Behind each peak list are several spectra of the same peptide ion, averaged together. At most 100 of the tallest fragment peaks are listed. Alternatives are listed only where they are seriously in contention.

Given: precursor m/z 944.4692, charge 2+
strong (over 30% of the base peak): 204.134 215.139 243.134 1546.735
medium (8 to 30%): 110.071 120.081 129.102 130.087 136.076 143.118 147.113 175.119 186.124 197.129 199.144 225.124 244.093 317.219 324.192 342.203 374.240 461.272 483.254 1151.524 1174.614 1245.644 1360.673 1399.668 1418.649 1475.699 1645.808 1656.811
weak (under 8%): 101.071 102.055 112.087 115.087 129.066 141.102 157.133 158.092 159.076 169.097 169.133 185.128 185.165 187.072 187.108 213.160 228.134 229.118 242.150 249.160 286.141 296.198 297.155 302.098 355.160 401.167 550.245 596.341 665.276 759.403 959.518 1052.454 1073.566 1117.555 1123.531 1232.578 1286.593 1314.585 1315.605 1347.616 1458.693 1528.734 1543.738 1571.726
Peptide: ELVADDATNTVYISGIGK and a sodium ion in place of a proton (+21.982 Da), position not fixed by the fragments
Probability correct: 0.99
Organism: Escherichia coli
Ions assigned: 147.113 is y1, 204.134 is y2, 317.219 is y3, 374.240 is y4, 461.272 is y5, 1360.673 is y13, 1475.699 is y14, 1546.735 is y15, 1645.808 is y16, 243.134 is b2, 342.203 is b3, 665.276 is b6, 1052.454 is b10, 1151.524 is b11, 1314.585 is b12, 1571.726 is b15, 129.102 is y1-H2O, 130.087 is y1-NH3, 186.124 is y2-H2O, 187.108 is y2-NH3, 1528.734 is y15-H2O, 225.124 is b2-H2O, 324.192 is b3-H2O, 102.055 is a1, 215.139 is a2, 1123.531 is a11, 1286.593 is a12, 1543.738 is a15, 159.076 is AD-CO internal, 185.165 is LV-CO internal, 187.072 is AD internal, 213.160 is LV internal, 228.134 is GIG internal, 286.141 is VAD internal, 136.076 is immonium Y, 1315.605 is b12 isotope

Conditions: The biological material was derived from Escherichia coli. Frag. method: HCD.